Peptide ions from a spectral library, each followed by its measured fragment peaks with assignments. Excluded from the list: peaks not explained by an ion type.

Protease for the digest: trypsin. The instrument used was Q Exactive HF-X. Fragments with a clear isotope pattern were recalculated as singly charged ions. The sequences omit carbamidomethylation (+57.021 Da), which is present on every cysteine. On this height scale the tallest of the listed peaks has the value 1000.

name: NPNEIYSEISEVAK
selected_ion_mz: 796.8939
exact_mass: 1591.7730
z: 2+
Ion m/z    I(rel)     label
1381.6853  129        y_12
1267.6404  322        y_11
1249.6230  54         y_11-H2O
1138.5980  397        y_10
1025.5125  1000       y_9
862.4496   514        y_8
788.3767   37         parent-NH3++
775.4179   115        y_7
739.8721   61         y_13++
646.3776   150        y_6
568.2703   112        b_5
551.2448   52         b_5-NH3
550.2589   32         b_5-H2O
540.2732   35         a_5
533.2923   262        y_5
493.2294   24         internal-EIYS
455.1876   316        b_4
454.2314   66         internal-PNEI
446.2604   60         y_4
438.1619   233        b_4-NH3
437.1783   27         b_4-H2O
427.1942   48         a_4
387.1858   30         internal-SEVA
357.1754   77         internal-NEI
341.1445   249        internal-PNE
330.1656   55         internal-SEI
326.1454   86         b_3
317.2173   136        y_3
309.1190   185        b_3-NH3
308.1341   43         b_3-H2O
244.0923   151        internal-NE
226.0816   49         internal-NE-H2O
218.1495   184        y_2
217.0809   50         internal-SE
216.0975   55         internal-NE-CO
212.1027   371        b_2
200.1392   31         y_2-H2O
195.0759   137        b_2-NH3
184.1079   170        a_2
147.1125   100        y_1
136.0754   87         immonium Y
130.0862   37         y_1-NH3
129.1021   160        y_1-H2O
//
Match confidence: very strong

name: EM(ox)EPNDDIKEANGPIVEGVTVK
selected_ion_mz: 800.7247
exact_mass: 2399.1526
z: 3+
Ion m/z    I(rel)     label
2106.0720  284        y_20-H2O
1995.0341  724        y_19
1312.7052  73         y_13
1183.6648  165        y_12
1112.6302  207        y_11
941.5664   223        y_9
844.5117   67         y_8
777.4445   97         y_15++
732.2493   57         b_6
731.4274   623        y_7
683.3328   81         internal-PNDDIK
632.3592   323        y_6
555.2397   176        internal-PNDDI
503.3187   253        y_5
471.2851   150        y_9++
442.1560   394        internal-PNDD
406.1260   72         b_3
388.1156   184        b_3-H2O
347.2279   151        y_3
277.0844   247        b_2
259.0741   1000       b_2-H2O
246.1803   67         y_2
213.0866   119        b_2-CH4SO
212.1022   65         internal-PN
155.0811   78         internal-GP
147.1122   176        y_1
129.1020   321        y_1-H2O
127.0861   52         internal-GP-CO
102.0552   148        a_1
//
Match confidence: very strong

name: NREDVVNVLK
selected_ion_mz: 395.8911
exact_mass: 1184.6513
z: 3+
Ion m/z    I(rel)     label
713.3600   29         b_6
614.2896   406        b_5
597.2662   26         b_5-NH3
572.3756   106        y_5
515.2213   1000       b_4
498.1902   25         b_4-NH3
473.3086   252        y_4
456.2800   67         y_4-NH3
400.1925   33         b_3
359.2649   26         y_3
327.2026   45         internal-NVL
313.1882   88         internal-VVN
260.1966   194        y_2
258.1146   42         b_4++
214.1191   207        internal-VN
186.1243   132        internal-VN-CO
147.1129   186        y_1
130.0863   94         y_1-NH3
129.1025   194        y_1-H2O
//
Match confidence: very strong